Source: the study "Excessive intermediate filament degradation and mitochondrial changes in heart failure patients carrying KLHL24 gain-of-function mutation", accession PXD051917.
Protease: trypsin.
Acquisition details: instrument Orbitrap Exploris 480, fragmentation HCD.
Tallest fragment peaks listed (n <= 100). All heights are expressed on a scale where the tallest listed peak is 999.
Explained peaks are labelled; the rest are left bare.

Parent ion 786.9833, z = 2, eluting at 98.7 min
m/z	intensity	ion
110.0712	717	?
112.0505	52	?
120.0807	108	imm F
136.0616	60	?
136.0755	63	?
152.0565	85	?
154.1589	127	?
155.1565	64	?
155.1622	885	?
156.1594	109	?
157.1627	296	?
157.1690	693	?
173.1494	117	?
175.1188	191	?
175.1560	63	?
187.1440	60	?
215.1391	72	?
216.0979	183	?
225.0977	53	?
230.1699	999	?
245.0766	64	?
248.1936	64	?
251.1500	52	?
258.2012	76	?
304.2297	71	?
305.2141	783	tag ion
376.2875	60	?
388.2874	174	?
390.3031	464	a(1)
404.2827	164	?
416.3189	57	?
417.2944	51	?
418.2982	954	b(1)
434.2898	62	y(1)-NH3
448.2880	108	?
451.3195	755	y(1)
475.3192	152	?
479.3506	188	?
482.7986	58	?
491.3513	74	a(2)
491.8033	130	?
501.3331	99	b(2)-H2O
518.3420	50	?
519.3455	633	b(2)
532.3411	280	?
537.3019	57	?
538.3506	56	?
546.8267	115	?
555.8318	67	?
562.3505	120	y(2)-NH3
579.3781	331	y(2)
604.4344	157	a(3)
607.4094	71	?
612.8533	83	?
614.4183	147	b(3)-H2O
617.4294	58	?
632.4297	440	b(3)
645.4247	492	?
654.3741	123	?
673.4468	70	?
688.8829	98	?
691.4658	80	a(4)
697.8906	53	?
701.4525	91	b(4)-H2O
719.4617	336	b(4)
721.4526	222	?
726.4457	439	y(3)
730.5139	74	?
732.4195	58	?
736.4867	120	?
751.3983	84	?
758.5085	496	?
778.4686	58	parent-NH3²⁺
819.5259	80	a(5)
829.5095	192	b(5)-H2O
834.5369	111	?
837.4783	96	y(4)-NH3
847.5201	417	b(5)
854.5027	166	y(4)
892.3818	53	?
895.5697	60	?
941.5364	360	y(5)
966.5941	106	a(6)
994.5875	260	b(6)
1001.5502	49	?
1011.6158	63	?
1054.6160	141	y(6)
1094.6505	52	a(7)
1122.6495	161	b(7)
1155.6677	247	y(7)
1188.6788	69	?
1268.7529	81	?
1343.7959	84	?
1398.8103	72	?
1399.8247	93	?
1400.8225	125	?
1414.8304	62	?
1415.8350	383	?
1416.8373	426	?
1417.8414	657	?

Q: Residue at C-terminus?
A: It is lysine (K).

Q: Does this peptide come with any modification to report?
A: Yes (a TMTpro tag on the N-terminus and a TMTpro tag on K8).

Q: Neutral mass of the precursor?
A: 1571.952 Da, which is the difference m/z − 1.00728 multiplied by 2.

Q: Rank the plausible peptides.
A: [TMTpro]-LTLSQFQK[TMTpro]
Posterior probability: 0.99

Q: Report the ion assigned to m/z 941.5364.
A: At m/z 941.5364 the ion is y(5), which denotes the last 5 residues (SQFQK), charge 1+.

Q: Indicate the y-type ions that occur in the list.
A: y1, y2, y3, y4, y5, y6 and y7.

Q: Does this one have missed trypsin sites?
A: Count: 0.

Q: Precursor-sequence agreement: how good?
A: The computed m/z is 786.9839; the error is therefore -0.7 ppm.